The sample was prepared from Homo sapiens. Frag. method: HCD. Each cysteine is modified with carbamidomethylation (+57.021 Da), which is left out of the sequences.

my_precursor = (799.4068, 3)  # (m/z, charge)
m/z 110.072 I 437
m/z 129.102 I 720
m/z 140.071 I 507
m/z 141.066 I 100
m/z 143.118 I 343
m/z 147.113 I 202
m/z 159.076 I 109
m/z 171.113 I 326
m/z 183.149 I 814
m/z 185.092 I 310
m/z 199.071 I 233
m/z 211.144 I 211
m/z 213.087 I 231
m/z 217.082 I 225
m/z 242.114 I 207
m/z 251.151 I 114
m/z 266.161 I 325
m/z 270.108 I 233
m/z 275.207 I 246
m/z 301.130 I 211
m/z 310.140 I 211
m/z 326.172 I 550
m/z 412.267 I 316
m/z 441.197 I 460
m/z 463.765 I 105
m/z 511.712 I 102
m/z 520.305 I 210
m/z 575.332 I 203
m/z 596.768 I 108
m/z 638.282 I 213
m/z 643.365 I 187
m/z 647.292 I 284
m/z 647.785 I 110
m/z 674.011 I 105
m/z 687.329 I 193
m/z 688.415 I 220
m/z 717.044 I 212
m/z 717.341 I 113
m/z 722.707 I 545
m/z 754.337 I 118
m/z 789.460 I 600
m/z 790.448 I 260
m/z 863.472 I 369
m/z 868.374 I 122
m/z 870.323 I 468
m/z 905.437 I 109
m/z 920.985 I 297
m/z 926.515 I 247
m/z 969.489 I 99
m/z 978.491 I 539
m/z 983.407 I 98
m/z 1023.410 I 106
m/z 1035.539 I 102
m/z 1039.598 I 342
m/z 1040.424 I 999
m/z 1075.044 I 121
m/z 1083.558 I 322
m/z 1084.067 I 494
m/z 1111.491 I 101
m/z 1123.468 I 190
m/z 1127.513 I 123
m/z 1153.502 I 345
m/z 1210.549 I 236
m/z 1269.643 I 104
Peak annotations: Imm-H (110.072); y_1-H2O (129.102); y_1 (147.113); b_2-H2O (213.087); y_2 (275.207); b_3-H2O (310.140); int(PLD) (326.172); y_3 (412.267); int(PLDD) (441.197); y_7^2 (463.765); y_8^2 (520.305); y_4 (575.332); y_5 (688.415); y_19^3 (722.707); y_6 (789.460); y_13-H2O^2 (790.448); y_15^2 (863.472); b_9-H2O (868.374); y_16^2 (920.985); y_7 (926.515); y_17-H2O^2 (969.489); y_17^2 (978.491); y_8 (1039.598); y_19-NH3^2 (1075.044); y_19^2 (1083.558); y_19^2 iso1 (1084.067); y_10 (1269.643)
Possible sequences:
1. ETPLDDGASKLDDLHTLYHKK: 99%
Modifications: none; Elemental formula: C105H166N28O36; Organism: Homo sapiens; Order not shown by the fragments: E1-T2, P3-L4, G7-L11